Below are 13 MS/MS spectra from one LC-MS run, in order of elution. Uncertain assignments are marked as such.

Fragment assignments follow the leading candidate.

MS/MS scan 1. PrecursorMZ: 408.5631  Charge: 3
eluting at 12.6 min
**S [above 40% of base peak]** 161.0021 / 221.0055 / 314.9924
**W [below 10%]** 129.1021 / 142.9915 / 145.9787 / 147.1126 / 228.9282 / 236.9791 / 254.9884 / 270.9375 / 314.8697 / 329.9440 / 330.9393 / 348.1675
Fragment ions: {"147.1126": "y1+ +K", "129.1021": "y1-H2O+", "348.1675": "b3-NH3+"}
Proposed sequence: QVHPETGVTKK 0.60
Precursor neutral mass: 1222.667 Da

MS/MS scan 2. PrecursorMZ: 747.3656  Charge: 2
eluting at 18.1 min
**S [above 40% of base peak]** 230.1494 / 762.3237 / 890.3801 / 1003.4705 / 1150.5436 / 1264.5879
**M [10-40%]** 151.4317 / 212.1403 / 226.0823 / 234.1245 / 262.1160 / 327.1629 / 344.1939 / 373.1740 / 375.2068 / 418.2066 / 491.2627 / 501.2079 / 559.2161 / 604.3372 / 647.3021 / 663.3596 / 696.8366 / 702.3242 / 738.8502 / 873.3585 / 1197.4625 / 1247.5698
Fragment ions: {"647.3021": "y5+", "762.3237": "y6+ +D", "890.3801": "y7+ +Q", "1003.4705": "y8+ +I", "1150.5436": "y9+ +F", "1264.5879": "y10+ +N", "696.8366": "y11++ +K", "230.1494": "b2+ +TK", "344.1939": "b3+ +N", "491.2627": "b4+ +F", "604.3372": "b5+ +I", "373.1740": "y3-NH3+", "873.3585": "y7-NH3+", "1247.5698": "y10-NH3+", "212.1403": "b2-H2O+", "327.1629": "b3-NH3+", "738.8502": "parent-NH3++"}
Proposed sequence: TKNFIQDEQQDK 0.99
Molecular formula: C63H100N18O24 | Theoretical neutral mass: 1492.7158 Da | Precursor error: +0.6 ppm | Precursor neutral mass: 1492.717 Da

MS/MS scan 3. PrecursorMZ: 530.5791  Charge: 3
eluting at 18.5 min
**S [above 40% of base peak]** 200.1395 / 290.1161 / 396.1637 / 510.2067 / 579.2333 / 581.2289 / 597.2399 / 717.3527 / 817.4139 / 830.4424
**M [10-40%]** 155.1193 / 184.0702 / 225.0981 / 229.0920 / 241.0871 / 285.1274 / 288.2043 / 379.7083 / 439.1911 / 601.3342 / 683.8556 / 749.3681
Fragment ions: {"717.3527": "y6+", "830.4424": "y7+ +I", "225.0981": "b2+ +HS", "396.1637": "b4+ +GN", "510.2067": "b5+ +N", "597.2399": "b6+ +S", "579.2333": "b6-H2O+", "290.1161": "b6-H2O++", "229.0920": "int. NN"}
Proposed sequence: HSGNNSYINNNLDK 0.90
Molecular formula: C65H100N22O25 | Theoretical neutral mass: 1588.7230 Da | Precursor error: -4.7 ppm | Precursor neutral mass: 1588.715 Da

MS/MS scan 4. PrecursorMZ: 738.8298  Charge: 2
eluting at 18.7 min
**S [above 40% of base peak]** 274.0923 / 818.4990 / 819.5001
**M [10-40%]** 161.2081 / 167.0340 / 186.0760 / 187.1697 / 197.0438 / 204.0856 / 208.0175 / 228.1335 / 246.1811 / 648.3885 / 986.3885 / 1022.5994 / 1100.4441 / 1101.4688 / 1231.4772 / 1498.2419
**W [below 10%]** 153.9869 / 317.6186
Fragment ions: {"246.1811": "y2+ +VK", "228.1335": "b3+ +GGI", "986.3885": "b9+", "1100.4441": "b10+ +N", "1231.4772": "b11+ +M"}
Proposed sequence: GGIYDHNNDNMVK 0.90
Molecular formula: C61H93N19O22S | Theoretical neutral mass: 1475.6463 Da | Precursor error: -0.9 ppm | Precursor neutral mass: 1475.645 Da

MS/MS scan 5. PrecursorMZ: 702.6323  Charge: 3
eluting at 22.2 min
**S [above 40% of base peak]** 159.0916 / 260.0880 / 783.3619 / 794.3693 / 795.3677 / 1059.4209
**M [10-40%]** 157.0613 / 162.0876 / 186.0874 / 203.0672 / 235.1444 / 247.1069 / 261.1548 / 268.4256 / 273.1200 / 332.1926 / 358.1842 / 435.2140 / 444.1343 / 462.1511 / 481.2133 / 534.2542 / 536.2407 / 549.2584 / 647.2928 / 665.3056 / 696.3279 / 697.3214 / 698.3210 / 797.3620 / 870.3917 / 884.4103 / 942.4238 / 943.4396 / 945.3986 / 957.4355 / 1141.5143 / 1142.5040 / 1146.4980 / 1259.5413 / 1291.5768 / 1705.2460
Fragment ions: {"435.2140": "y4+", "549.2584": "y5+ +N", "696.3279": "y6+ +F", "783.3619": "y7+ +S", "884.4103": "y8+ +T", "358.1842": "b3+ +SNR", "698.3210": "b6+ +PNE", "1059.4209": "b9+ +MDD", "1259.5413": "y11-H2O+"}
Proposed sequence: SNRPNEMDDYTSFNNSSK 0.90
Molecular formula: C85H128N26O35S | Theoretical neutral mass: 2104.8756 Da | Precursor error: -0.3 ppm | Precursor neutral mass: 2104.875 Da
Further peaks fit a co-eluting peptide: SGDSDFPYSDANK/2 at m/z 701.79, with b3+ 260.0880, y2+ 261.1548, y3+ 332.1926, y5+ 534.2542, y7+ 794.3693

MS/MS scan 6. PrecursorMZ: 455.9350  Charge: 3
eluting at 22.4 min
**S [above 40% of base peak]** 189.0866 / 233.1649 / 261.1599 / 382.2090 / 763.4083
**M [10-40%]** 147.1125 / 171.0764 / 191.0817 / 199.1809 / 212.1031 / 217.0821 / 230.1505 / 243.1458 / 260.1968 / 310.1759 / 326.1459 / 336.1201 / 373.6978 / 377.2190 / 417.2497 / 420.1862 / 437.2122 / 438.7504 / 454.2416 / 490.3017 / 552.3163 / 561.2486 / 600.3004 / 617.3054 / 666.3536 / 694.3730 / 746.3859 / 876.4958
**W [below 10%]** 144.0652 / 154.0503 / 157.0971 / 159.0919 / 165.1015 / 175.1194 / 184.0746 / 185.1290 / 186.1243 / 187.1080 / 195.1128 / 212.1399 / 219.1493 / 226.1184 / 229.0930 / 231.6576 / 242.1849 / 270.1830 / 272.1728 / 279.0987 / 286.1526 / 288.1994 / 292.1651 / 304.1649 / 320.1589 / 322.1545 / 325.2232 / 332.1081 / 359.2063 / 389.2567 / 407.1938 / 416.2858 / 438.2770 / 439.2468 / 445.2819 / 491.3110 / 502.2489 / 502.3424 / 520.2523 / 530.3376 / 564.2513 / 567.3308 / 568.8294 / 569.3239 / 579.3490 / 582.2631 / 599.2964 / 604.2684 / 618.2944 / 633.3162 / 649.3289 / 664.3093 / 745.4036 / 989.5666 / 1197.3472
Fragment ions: {"147.1125": "y1+ +K", "310.1759": "y2+ +Y", "438.2770": "y3+ +K", "552.3163": "y4+ +N", "666.3536": "y5+ +N", "763.4083": "y6+ +P", "382.2090": "y6++", "876.4958": "y7+ +L", "438.7504": "y7++", "989.5666": "y8+ +L", "568.8294": "y9++ +F", "230.1505": "b2+ +TK", "377.2190": "b3+ +F", "490.3017": "b4+ +L", "292.1651": "y2-H2O+", "649.3289": "y5-NH3+", "746.3859": "y6-NH3+", "373.6978": "y6-NH3++", "212.1399": "b2-H2O+", "359.2063": "b3-H2O+", "326.1459": "int. PNN", "389.2567": "int. KFL", "454.2416": "int. PNNK", "502.3424": "int. KFLL", "520.2523": "int. NNKY", "617.3054": "int. PNNKY"}
Proposed sequence: TKFLLPNNKYK 0.99
Molecular formula: C65H104N16O16 | Theoretical neutral mass: 1364.7816 Da | Precursor error: +1.1 ppm | Precursor neutral mass: 1364.783 Da

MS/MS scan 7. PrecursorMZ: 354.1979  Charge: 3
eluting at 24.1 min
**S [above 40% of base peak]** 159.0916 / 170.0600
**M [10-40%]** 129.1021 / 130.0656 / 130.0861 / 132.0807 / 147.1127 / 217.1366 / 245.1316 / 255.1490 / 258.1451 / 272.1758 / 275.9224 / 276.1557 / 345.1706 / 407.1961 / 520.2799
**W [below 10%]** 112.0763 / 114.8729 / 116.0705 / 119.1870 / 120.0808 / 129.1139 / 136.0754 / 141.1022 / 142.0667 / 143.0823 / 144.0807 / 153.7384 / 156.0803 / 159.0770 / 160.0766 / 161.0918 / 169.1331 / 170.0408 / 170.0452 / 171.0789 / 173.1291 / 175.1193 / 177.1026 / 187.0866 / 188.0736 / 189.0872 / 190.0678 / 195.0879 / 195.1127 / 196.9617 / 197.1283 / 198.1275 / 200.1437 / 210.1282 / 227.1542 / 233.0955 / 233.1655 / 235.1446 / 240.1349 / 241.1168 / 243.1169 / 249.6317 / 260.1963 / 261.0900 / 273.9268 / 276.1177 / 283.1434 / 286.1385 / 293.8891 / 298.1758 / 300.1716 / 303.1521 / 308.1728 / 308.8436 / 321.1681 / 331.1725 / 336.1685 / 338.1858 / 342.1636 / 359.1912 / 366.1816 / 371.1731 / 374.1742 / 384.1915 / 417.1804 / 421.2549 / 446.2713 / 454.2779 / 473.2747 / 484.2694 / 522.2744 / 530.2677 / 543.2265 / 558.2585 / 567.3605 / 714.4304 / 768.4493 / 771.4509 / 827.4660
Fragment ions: {"147.1127": "y1+ +K", "260.1963": "y2+ +L", "454.2779": "y4+ +GH", "567.3605": "y5+ +I", "714.4304": "y6+ +F", "771.4509": "y7+ +G", "189.0872": "b2+ +TS", "129.1021": "y1-H2O+", "130.0861": "y1-NH3+", "171.0789": "b2-H2O+", "161.0918": "a2+", "120.0808": "imm(F)"}
Proposed sequence: TSTGFIGHLK 0.90
Molecular formula: C48H77N13O14 | Theoretical neutral mass: 1059.5713 Da | Precursor error: +0.5 ppm | Precursor neutral mass: 1059.572 Da

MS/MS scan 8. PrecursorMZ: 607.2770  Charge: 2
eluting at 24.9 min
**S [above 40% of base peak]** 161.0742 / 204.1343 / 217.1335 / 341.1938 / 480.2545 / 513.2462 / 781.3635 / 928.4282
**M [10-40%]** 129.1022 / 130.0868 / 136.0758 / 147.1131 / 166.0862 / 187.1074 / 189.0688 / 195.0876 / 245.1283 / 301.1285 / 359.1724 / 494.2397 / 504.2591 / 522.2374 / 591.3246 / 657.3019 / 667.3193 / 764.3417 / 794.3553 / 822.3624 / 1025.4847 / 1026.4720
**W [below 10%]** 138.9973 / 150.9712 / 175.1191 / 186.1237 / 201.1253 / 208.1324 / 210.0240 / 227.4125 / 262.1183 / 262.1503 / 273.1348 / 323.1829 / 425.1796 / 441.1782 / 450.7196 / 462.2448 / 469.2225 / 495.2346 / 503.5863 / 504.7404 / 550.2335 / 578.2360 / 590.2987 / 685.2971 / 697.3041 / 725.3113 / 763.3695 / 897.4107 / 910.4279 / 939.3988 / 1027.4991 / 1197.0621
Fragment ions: {"147.1131": "y1+ +K", "204.1343": "y2+ +G", "341.1938": "y3+ +H", "504.2591": "y4+ +Y", "667.3193": "y5+ +Y", "781.3635": "y6+ +N", "928.4282": "y7+ +F", "1025.4847": "y8+ +P", "513.2462": "y8++", "189.0688": "b2+ +GM", "129.1022": "y1-H2O+", "130.0868": "y1-NH3+", "186.1237": "y2-H2O+", "187.1074": "y2-NH3+", "323.1829": "y3-H2O+", "764.3417": "y6-NH3+", "161.0742": "a2+", "195.0876": "int. HG", "217.1335": "int. PF-CO", "245.1283": "int. PF", "262.1183": "int. FN", "273.1348": "int. YH-CO", "301.1285": "int. YH", "359.1724": "int. PFN", "425.1796": "int. FNY", "441.1782": "int. NYY", "522.2374": "int. PFNY", "578.2360": "int. NYYH", "685.2971": "int. PFNYY", "822.3624": "int. PFNYYH", "136.0758": "imm(Y)"}
Proposed sequence: GMPFNYYHGK 0.99
Molecular formula: C57H76N14O14S | Theoretical neutral mass: 1212.5386 Da | Precursor error: +0.7 ppm | Precursor neutral mass: 1212.539 Da

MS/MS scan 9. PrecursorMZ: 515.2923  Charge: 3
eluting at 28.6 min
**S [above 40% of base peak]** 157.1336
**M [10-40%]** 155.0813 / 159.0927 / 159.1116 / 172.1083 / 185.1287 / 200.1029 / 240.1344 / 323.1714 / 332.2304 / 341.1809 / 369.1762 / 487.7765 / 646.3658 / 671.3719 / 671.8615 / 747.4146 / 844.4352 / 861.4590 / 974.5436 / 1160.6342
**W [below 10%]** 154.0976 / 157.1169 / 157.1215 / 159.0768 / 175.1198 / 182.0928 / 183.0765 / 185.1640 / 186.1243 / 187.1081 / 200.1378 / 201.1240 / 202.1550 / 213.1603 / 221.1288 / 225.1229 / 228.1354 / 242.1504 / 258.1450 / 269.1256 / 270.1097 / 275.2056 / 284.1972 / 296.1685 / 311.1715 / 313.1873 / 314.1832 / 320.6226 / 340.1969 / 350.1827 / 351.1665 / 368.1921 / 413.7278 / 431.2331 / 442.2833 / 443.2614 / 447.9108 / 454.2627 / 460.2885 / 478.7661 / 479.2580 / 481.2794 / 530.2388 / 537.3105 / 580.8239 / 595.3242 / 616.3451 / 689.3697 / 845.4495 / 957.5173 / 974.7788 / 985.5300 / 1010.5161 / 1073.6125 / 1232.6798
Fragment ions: {"275.2056": "y2+ +KK", "332.2304": "y3+ +G", "460.2885": "y4+ +Q", "646.3658": "y5+ +W", "747.4146": "y6+ +T", "861.4590": "y7+ +N", "431.2331": "y7++", "974.5436": "y8+ +L", "487.7765": "y8++", "1073.6125": "y9+ +V", "537.3105": "y9++", "1160.6342": "y10+ +S", "580.8239": "y10++", "616.3451": "y11++ +A", "185.1287": "b2+ +AL", "313.1873": "b3+ +Q", "443.2614": "y4-NH3+", "844.4352": "y7-NH3+", "957.5173": "y8-NH3+", "478.7661": "y8-H2O++", "479.2580": "y8-NH3++", "671.3719": "y12-H2O++", "671.8615": "y12-NH3++", "157.1336": "a2+", "159.0768": "int. AS", "159.1116": "int. SV-CO", "172.1083": "int. QA-CO", "185.1640": "int. VL-CO", "186.1243": "int. GK", "187.1081": "int. SV", "200.1029": "int. QA", "200.1378": "int. LN-CO", "213.1603": "int. VL", "228.1354": "int. LN", "240.1344": "int. ASV-H2O", "242.1504": "int. LQ", "258.1450": "int. ASV", "314.1832": "int. QGK", "530.2388": "int. NTWQ", "159.0927": "imm(W)"}
Proposed sequence: ALQASVLNTWQGKK 0.99
Molecular formula: C69H114N20O20 | Theoretical neutral mass: 1542.8518 Da | Precursor error: +2.1 ppm | Precursor neutral mass: 1542.855 Da

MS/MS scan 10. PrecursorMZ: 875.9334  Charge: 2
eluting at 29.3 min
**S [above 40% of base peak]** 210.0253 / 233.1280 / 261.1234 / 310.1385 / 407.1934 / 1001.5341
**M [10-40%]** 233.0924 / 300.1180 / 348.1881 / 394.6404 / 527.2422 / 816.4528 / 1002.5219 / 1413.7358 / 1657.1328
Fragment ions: {"348.1881": "y3+ +SNK", "816.4528": "y7+", "1001.5341": "y9+ +NA", "1413.7358": "y13+", "233.0924": "b2-H2O+", "310.1385": "a3+", "300.1180": "int. PSD", "527.2422": "int. PSDIN"}
Proposed sequence: YSSPSDINAQNLISNK 0.90
Molecular formula: C74H119N21O28 | Theoretical neutral mass: 1749.8533 Da | Precursor error: -0.6 ppm | Precursor neutral mass: 1749.852 Da

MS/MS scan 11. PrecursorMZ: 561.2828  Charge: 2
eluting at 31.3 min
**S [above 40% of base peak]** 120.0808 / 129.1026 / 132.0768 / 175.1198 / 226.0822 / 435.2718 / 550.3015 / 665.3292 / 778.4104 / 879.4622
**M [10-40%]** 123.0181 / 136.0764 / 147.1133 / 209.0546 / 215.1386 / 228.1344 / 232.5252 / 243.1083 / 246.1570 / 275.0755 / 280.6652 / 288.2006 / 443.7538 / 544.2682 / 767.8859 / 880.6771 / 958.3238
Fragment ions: {"175.1198": "y1+ +R", "288.2006": "y2+ +I", "435.2718": "y3+ +F", "550.3015": "y4+ +D", "665.3292": "y5+ +D", "778.4104": "y6+ +L", "879.4622": "y7+ +T", "243.1083": "b2+ +NQ", "226.0822": "b2-NH3+", "215.1386": "int. TL", "120.0808": "imm(F)"}
Proposed sequence: NQTLDDFIR 0.99
Molecular formula: C48H76N14O17 | Theoretical neutral mass: 1120.5513 Da | Precursor error: -0.2 ppm | Precursor neutral mass: 1120.551 Da

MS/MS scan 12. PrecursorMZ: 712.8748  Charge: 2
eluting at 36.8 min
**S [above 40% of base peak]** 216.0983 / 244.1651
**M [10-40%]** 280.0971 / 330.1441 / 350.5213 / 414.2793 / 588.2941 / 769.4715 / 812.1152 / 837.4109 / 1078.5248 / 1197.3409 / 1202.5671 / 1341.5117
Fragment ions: {"244.1651": "y2+ +PK", "414.2793": "y4+ +GI", "769.4715": "y7+ +EIL", "216.0983": "b2+ +TN", "330.1441": "b3+ +N"}
Proposed sequence: TNNYYEILGIPK 0.90
Molecular formula: C66H101N15O20 | Theoretical neutral mass: 1423.7347 Da | Precursor error: +0.2 ppm | Precursor neutral mass: 1423.735 Da

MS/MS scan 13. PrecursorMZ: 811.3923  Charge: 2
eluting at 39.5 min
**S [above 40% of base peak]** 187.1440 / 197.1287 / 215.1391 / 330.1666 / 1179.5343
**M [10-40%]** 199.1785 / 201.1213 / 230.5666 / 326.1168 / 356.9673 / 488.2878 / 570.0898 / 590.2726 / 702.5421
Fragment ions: {"488.2878": "y4+", "1179.5343": "y10+", "590.2726": "y10++", "215.1391": "b2+ +LT", "197.1287": "b2-H2O+", "187.1440": "a2+", "330.1666": "int. TLD"}
Proposed sequence: LTLDPSMMNMLNNK 0.60
Precursor neutral mass: 1620.770 Da

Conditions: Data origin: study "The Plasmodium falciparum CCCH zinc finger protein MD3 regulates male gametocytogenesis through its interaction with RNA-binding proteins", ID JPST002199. The study asks how the CCCH zinc finger protein MD3 controls male gametocyte development in Plasmodium falciparum. Proximity labelling (BioID) of MD3 in gametocytes, followed by mass spectrometry of the biotinylated proteins, was used to map its interaction network. Conditions of this sample: organism: Plasmodium falciparum. Digestion was done with trypsin. The fragmentation method was HCD.